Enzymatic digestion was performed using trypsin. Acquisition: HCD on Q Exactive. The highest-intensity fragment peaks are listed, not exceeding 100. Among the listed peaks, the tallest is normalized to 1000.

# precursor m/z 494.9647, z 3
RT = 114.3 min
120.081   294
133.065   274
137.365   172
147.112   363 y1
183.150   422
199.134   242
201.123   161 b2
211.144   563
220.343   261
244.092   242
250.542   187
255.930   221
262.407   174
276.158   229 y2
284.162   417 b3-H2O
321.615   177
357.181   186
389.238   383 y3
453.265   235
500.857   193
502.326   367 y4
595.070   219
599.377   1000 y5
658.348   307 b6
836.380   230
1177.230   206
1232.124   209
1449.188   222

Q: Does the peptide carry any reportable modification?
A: No, none to report.

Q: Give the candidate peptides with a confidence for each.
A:
1. ISTIQDILPLLEK: 99%

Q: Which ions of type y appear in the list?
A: y1, y2, y3, y4 and y5.

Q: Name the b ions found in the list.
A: b2 and b6.